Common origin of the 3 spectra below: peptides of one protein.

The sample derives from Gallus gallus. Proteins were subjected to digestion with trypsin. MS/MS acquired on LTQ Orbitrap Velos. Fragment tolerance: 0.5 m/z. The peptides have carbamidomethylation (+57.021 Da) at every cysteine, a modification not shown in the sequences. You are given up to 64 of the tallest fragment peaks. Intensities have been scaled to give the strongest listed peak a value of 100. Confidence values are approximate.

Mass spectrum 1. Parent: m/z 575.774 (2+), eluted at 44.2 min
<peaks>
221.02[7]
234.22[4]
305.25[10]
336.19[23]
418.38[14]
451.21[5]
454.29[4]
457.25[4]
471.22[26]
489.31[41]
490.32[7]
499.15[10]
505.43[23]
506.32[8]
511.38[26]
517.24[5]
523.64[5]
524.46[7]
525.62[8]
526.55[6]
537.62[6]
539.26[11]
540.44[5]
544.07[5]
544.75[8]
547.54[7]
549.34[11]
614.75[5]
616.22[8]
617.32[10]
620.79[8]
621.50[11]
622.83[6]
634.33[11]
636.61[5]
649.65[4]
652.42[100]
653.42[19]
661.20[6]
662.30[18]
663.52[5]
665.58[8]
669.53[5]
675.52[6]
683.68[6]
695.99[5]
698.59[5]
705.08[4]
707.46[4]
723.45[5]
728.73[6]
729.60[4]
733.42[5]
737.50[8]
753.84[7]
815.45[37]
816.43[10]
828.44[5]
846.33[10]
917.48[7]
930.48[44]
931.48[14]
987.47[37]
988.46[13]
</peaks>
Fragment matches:
221.02,b_2
234.22,y_2
305.25,y_3
336.19,b_3
418.38,y_4
471.22,a_4
489.31,y_5
490.32,y_5 M+1
499.15,b_4
634.33,y_6-H2O
652.42,y_6
653.42,y_6 M+1
662.30,b_5
733.42,b_6
815.45,y_7
816.43,y_7 M+1
828.44,b_7-H2O
846.33,b_7
917.48,b_8
930.48,y_8
931.48,y_8 M+1
987.47,y_9
988.46,y_9 M+1
Match: YGDYYALASK
Estimated confidence: 0.99

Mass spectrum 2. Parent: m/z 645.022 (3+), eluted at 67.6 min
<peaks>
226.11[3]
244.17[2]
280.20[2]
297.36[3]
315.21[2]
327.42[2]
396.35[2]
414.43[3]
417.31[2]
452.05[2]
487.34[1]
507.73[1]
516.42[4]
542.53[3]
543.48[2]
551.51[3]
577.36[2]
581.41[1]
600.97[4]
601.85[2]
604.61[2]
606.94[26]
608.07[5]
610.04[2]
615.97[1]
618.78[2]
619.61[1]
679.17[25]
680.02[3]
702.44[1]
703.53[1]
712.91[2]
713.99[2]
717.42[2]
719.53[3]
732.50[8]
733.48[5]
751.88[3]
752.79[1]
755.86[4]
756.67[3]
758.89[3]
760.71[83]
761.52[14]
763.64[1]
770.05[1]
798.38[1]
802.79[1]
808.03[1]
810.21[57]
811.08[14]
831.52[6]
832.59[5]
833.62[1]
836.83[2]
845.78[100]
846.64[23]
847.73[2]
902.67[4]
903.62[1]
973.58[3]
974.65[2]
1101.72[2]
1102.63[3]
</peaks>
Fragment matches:
226.11,b_2-H2O
244.17,b_2
315.21,b_3
414.43,b_4
452.05,y_8 2+
551.51,y_10 2+
606.94,y_17 3+
679.17,y_13 2+
719.53,b_7
732.50,y_6
733.48,y_6 M+1
758.89,b_15 2+
760.71,y_14 2+
810.21,y_15 2+
831.52,y_7
832.59,b_8
833.62,b_8 M+1
845.78,y_16 2+
902.67,y_8
903.62,y_8 M+1
973.58,y_9
974.65,y_9 M+1
1101.72,y_10
1102.63,b_11
Match: DKAVYAAIQAAVSEVNKR
Estimated confidence: 0.99

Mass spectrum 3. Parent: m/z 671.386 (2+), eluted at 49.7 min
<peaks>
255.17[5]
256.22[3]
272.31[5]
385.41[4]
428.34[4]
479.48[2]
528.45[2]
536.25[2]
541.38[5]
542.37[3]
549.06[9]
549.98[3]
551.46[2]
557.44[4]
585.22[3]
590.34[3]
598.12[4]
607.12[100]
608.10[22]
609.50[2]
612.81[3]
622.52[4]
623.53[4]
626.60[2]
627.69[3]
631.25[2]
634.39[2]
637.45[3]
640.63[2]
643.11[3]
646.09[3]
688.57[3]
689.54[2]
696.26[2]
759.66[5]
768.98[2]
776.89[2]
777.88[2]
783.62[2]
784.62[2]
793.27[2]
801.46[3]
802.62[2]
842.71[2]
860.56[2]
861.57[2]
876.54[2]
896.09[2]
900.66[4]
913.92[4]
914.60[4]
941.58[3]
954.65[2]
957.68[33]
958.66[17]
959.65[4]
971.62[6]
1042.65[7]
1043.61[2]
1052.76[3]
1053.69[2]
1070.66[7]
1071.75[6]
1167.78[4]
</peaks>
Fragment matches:
255.17,y_2-NH3
272.31,y_2
385.41,b_3
428.34,y_4
479.48,y_9 2+
541.38,y_5
557.44,y_10 2+
607.12,y_11 2+
637.45,b_6-NH3
688.57,y_6
689.54,y_6 M+1
759.66,y_7
801.46,b_7
802.62,b_7 M+1
860.56,y_8
914.60,b_8
954.65,b_9-NH3
957.68,y_9
958.66,y_9 M+1
971.62,b_9
1052.76,b_10-H2O
1070.66,b_10
1071.75,b_10 M+1
1167.78,b_11
Match: EVRPTAFLGVPR
Estimated confidence: 0.99

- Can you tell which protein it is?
  Long-chain-fatty-acid--CoA ligase ACSBG2 (ACSBG2, Q5ZKR7).

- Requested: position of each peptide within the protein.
  YGDYYALASK (114-123), EVRPTAFLGVPR (365-376), DKAVYAAIQAAVSEVNKR (654-671).

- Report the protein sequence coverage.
  Sequence coverage: 40/763 residues, 5%.